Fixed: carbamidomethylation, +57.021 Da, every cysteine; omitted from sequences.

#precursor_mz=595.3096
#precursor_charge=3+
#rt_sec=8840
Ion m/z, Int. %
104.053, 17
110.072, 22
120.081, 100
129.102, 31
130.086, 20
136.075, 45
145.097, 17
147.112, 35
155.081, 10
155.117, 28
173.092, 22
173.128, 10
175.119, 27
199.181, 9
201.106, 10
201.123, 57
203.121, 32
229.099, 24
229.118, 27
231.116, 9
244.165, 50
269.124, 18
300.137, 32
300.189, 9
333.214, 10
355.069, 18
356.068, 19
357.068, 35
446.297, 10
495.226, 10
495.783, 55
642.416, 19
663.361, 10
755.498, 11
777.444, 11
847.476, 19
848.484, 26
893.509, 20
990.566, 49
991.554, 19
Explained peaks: 147.112 y1+ +K; 333.214 y3+ +SV; 446.297 y4+ +I; 893.509 y8+; 990.566 y9+ +P; 495.783 y9++; 231.116 b2+ +VM; 495.226 b4+ +YT; 129.102 y1-H2O+; 130.086 y1-NH3+; 203.121 a2+; 269.124 PGN internal; 300.137 PMA internal; 300.189 ISV internal; 104.053 immonium M; 136.075 immonium Y
Top candidate: VMYTPMAPGNYLISVK
Match probability: 90%
PTMs: none; Calculated monoisotopic mass: 1782.9048 Da; Mass error: +1.2 ppm; Bonds covered: 7 of 15; Protein: Filamin-B (FLNB, O75369); Location: 2440-2455

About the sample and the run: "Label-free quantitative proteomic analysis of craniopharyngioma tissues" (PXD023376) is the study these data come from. This sample is of Homo sapiens origin. The sample: material: tumor tissue; clinical group: papillary craniopharyngioma. Proteolysis: trypsin. For these measurements the instrument was Q Exactive Plus and fragmentation was done by HCD.